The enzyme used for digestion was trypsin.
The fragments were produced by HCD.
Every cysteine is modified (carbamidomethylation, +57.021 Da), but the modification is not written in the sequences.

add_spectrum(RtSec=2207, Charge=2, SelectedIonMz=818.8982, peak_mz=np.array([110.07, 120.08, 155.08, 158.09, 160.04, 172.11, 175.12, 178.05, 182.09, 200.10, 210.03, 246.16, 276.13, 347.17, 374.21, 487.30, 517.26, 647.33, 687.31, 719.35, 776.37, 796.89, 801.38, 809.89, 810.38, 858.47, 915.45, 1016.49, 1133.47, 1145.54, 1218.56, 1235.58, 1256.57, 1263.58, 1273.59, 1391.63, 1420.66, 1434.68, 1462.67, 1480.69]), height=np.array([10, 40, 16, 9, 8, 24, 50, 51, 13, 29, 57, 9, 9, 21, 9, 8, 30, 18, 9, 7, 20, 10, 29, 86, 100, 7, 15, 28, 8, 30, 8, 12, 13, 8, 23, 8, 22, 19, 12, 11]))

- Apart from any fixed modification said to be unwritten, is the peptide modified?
  No modification to report.

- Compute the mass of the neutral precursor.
  The neutral mass is 1635.782 Da, from (m/z − 1.00728) × 2.

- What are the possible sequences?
  1) QAFQETRECIQAR (prob. 0.99)

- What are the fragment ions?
  175.12: y1+ | 246.16: y2+ | 374.21: y3+ | 487.30: y4+ | 647.33: y5+ | 776.37: y6+ | 517.26: y8++ | 719.35: y11++ | 200.10: b2+ | 347.17: b3+ | 1263.58: b10+ | 1391.63: b11+ | 1462.67: b12+ | 158.09: y1-NH3+ | 915.45: y7-NH3+ | 1016.49: y8-NH3+ | 1145.54: y9-NH3+ | 1273.59: y10-NH3+ | 1420.66: y11-NH3+ | 182.09: b2-H2O+ | 687.31: b6-H2O+ | 1133.47: b9-NH3+ | 172.11: a2+ | 1235.58: a10+ | 1434.68: a12+ | 809.89: p-H2O++ | 810.38: p-NH3++ | 276.13: int(FQ) | 120.08: imm F

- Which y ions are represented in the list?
  y1, y2, y3, y4, y5, y6, y8 and y11.